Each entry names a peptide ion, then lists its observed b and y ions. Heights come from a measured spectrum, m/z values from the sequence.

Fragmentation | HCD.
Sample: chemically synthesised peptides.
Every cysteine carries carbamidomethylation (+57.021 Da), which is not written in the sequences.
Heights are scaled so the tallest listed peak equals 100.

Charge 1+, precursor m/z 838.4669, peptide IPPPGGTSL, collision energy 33
211.144	12	b2
219.134	1	y2
308.197	3	b3
405.250	1	b4
519.293	1	b6
531.277	22	y6
620.340	1	b7
628.330	100	y7
707.372	4	b8
725.383	73	y8

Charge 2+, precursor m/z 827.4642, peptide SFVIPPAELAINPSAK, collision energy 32
147.113	2	y1
218.150	2	y2
235.108	51	b2
305.182	1	y3
334.176	56	b3
402.235	7	y4
447.260	3	b4
516.278	7	y5
544.313	1	b5
555.811	8	y11²⁺
604.338	100	y12²⁺
629.362	4	y6
660.880	1	y13²⁺
700.399	5	y7
813.483	4	y8
841.445	1	b8
942.525	3	y9
1013.563	4	y10
1110.615	12	y11
1207.668	67	y12
1320.752	2	y13
1419.821	1	y14

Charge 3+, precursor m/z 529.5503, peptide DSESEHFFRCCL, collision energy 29
132.102	32	y1
203.066	30	b2
292.133	5	y2
520.234	49	y7²⁺
584.755	10	y8²⁺
608.264	10	y4
628.271	99	y9²⁺
692.792	100	y10²⁺
728.274	5	b11²⁺
755.333	27	y5
902.401	26	y6
1039.460	4	y7

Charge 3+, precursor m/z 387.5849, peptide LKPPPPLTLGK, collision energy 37
147.113	38	y1
204.134	100	y2
218.650	30	b4²⁺
242.186	15	b2
267.176	34	b5²⁺
314.705	8	y6²⁺
317.218	42	y3
339.239	19	b3
363.231	15	y7²⁺
411.758	9	y8²⁺
418.266	44	y4
436.292	41	b4
531.350	19	y5
533.345	14	b5
628.403	38	y6
725.456	34	y7
822.508	11	y8

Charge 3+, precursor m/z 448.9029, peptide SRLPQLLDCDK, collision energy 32
147.113	19	y1
227.642	5	b4²⁺
244.140	24	b2
262.140	22	y2
291.672	14	b5²⁺
325.644	4	y5²⁺
348.214	5	b6²⁺
357.224	97	b3
422.170	54	y3
454.277	5	b4
462.269	6	b8²⁺
537.197	94	y4
582.336	100	b5
629.335	2	y10²⁺
650.281	78	y5
695.420	28	b6
763.365	38	y6

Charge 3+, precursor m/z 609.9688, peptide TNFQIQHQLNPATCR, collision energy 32
175.119	3	y1
216.098	39	b2
302.647	18	y5²⁺
335.150	2	y2
363.166	11	b3
435.217	2	b7²⁺
436.197	12	y3
491.225	5	b4
499.246	2	b8²⁺
548.769	20	y9²⁺
604.287	100	y5
612.799	2	y10²⁺
612.810	2	b10²⁺
669.341	12	y11²⁺
718.330	30	y6
806.904	32	y13²⁺
831.414	23	y7
863.926	1	y14²⁺
869.426	6	b7
959.473	20	y8
997.485	4	b8
1096.532	18	y9
1110.569	1	b9
1224.590	9	y10
1224.612	9	b10
1337.674	4	y11

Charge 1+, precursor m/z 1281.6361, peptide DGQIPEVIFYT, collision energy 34
173.056	5	b2
301.114	100	b3
414.198	44	b4
430.197	2	y3
511.251	4	b5
543.281	2	y4
640.294	10	b6
739.362	33	b7
852.446	12	b8
868.445	11	y7
981.529	1	y8
999.515	3	b9
1162.578	1	b10

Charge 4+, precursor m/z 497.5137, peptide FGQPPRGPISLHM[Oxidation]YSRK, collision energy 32
147.113	4	y1
205.097	24	b2
303.214	1	y2
333.156	12	b3
350.676	3	y5²⁺
390.246	5	y3
419.205	20	y6²⁺
475.747	3	y7²⁺
487.598	1	y12³⁺
519.263	8	y8²⁺
519.949	7	y13³⁺
552.300	100	y14³⁺
553.309	34	y4
575.805	2	y9²⁺
594.986	7	y15³⁺
613.993	58	y16³⁺
652.843	2	y11²⁺
683.362	1	b6
700.345	17	y5
779.420	5	y13²⁺
827.946	21	y14²⁺
837.404	6	y6
950.488	1	y7
1037.520	2	y8
1037.553	2	b10

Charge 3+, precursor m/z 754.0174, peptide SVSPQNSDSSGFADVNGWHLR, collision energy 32
175.119	37	y1
187.108	74	b2
213.135	6	y3²⁺
274.140	24	b3
288.203	28	y2
391.706	15	y6²⁺
425.262	36	y3
441.241	13	y7²⁺
498.754	8	y8²⁺
499.251	8	b5
534.273	20	y9²⁺
607.807	9	y10²⁺
611.341	17	y4
636.318	17	y11²⁺
668.363	47	y5
723.350	15	y13²⁺
780.863	10	y14²⁺
782.406	100	y6
824.379	14	y15²⁺
993.956	44	y18²⁺
996.501	53	y8
1037.472	17	y19²⁺
1067.538	45	y9
1271.628	11	y11
1358.660	11	y12
1445.692	7	y13
1560.719	7	y14